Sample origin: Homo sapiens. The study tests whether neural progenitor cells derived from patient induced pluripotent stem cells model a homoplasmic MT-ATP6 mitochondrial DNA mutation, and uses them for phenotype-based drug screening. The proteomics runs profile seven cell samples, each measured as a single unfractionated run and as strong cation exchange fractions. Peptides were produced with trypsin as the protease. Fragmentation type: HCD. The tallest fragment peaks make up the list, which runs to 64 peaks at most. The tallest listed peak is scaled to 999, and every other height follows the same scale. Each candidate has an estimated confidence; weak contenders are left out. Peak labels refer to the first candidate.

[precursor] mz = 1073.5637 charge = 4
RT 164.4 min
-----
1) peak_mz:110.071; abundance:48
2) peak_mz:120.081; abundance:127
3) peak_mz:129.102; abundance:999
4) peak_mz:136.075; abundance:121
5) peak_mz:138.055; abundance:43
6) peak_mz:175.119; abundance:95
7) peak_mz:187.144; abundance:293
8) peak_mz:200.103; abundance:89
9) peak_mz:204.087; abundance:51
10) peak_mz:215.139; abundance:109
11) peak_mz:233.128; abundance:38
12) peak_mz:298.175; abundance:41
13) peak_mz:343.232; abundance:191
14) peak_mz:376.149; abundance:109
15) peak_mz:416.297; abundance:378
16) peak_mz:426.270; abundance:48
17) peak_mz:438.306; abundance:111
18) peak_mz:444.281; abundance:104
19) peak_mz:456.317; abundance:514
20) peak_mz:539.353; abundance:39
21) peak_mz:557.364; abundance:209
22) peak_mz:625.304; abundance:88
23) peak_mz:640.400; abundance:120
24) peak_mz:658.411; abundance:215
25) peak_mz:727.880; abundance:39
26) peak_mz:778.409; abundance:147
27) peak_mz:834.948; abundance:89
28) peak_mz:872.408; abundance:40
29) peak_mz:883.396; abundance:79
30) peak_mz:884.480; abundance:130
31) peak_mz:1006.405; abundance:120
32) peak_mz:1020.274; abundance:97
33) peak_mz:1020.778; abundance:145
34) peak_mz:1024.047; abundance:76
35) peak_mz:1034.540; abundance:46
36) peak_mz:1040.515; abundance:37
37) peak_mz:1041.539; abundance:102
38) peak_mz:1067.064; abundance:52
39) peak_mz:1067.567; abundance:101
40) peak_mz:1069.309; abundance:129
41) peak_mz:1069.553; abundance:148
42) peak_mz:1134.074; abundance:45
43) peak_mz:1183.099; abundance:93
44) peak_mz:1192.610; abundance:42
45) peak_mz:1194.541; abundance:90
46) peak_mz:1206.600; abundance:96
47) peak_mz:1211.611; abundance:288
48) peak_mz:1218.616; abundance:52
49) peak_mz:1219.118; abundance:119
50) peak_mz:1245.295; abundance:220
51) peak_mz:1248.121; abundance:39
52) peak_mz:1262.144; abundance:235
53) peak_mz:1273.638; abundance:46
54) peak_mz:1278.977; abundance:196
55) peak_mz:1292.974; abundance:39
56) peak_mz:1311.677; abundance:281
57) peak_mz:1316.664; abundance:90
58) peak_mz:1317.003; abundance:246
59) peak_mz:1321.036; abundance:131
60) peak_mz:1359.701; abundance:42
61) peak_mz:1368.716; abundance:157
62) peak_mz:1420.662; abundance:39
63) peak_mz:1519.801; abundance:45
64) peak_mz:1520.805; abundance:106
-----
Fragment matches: 110.071 imm H | 120.081 imm F | 129.102 y1-H2O | 136.075 imm Y | 187.144 a2 | 215.139 b2 | 343.232 b3 | 416.297 y3 | 438.306 b4-H2O | 444.281 internal KLTT | 456.317 b4 | 539.353 b5-H2O | 557.364 b5 | 640.400 b6-H2O | 658.411 b6 | 778.409 b14++ | 834.948 b15++ | 884.480 b16++ | 1067.064 y19++ | 1067.567 y19++ isotope | 1183.099 y21++ | 1192.610 b23-NH3++ | 1211.611 y33+++ | 1218.616 y22++ | 1219.118 y22++ isotope | 1245.295 y34+++ | 1262.144 y23++ | 1278.977 y35+++ | 1311.677 y24++ | 1316.664 y36+++ | 1317.003 y36+++ isotope | 1359.701 y25-NH3++
Best match: TLKLTTPTYGDLNHLVSATMSGVTTC(cam)LRFPGQLNADLRK picked at isotope +1 [90%]
PTMs: carbamidomethylation on C26
Elemental formula: C187H309N53O58S2
Calculated monoisotopic mass: 4289.2300 Da
Neutral mass: 4290.226 Da (M+1 peak)